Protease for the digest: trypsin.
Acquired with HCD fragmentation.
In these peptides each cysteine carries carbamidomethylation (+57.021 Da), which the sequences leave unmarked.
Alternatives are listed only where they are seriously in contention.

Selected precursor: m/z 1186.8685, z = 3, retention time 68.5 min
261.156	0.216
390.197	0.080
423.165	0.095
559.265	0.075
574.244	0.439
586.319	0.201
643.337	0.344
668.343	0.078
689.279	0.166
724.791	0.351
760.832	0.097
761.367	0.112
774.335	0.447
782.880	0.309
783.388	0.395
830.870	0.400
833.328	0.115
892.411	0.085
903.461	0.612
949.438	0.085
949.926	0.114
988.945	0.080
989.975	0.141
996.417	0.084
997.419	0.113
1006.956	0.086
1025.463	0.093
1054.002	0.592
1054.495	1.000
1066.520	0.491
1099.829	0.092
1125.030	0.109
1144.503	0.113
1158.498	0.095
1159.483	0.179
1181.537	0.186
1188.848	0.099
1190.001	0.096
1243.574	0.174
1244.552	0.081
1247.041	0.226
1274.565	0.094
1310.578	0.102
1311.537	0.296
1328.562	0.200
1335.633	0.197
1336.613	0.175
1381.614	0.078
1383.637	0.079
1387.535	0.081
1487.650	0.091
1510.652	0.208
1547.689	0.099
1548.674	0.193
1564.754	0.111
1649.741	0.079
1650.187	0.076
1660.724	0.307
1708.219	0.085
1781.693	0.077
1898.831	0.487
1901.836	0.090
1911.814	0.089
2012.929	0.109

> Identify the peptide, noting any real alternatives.
VYCESDKEYHHVLPYQEAEDYPYGPVENK (99%)

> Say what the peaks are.
y(2) = 261.156, y(3) = 390.197, b(3) = 423.165, y(5) = 586.319, y(6) = 643.337, b(11)++ = 724.791, b(12)++ = 774.335, b(13)++ = 830.870, y(15)-H2O++ = 892.411, y(8) = 903.461, y(16)++ = 949.926, y(9) = 1066.520, y(10) = 1181.537, b(20)++ = 1247.041, y(11) = 1310.578, b(10) = 1311.537, b(21)++ = 1328.562, y(12) = 1381.614, y(13) = 1510.652, b(12) = 1547.689, b(27)++ = 1649.741, b(13) = 1660.724, y(16) = 1898.831